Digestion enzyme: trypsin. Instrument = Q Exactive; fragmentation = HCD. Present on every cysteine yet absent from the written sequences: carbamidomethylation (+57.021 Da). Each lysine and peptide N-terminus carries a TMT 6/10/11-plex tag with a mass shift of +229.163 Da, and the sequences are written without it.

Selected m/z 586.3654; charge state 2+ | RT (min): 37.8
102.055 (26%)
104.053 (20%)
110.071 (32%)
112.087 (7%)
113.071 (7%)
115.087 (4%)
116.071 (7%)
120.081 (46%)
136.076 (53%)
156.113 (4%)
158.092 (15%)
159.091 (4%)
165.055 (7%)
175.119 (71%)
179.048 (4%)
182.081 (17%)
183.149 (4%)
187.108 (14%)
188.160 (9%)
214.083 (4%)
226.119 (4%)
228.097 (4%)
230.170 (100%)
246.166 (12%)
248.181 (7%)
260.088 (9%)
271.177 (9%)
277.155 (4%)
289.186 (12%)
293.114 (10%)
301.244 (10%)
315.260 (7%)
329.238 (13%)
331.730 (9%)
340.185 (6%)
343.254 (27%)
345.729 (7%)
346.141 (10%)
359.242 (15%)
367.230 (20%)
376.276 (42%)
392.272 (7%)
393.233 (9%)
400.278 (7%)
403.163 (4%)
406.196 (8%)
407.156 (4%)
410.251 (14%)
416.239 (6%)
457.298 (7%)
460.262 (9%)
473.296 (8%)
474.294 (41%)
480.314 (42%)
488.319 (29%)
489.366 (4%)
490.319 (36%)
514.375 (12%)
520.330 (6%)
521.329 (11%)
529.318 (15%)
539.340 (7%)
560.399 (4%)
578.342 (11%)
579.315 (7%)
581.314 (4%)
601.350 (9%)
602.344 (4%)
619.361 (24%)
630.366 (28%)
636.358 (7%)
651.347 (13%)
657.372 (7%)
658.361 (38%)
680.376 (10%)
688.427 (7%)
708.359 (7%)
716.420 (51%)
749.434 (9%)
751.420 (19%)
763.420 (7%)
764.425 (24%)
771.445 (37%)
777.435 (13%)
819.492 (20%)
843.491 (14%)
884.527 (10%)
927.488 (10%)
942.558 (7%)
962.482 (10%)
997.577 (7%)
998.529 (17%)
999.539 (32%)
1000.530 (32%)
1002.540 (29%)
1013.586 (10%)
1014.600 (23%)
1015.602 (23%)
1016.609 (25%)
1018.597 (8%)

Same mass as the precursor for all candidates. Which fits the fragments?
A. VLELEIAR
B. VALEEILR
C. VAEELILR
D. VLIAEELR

VAEELILR (C).

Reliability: confident, 99%
Assignments:
- tag ion, 230.170
- y1, 175.119
- b4, 658.361
- b5, 771.445
- a4, 630.366
- imm E, 102.055
- y1-NH3, 158.092
- b3, 529.318
- y7, 843.491
- b1, 329.238
- y4, 514.375
- b6, 884.527
- a1, 301.244
- y2-NH3, 271.177
- imm R-NH3, 112.087
- b2, 400.278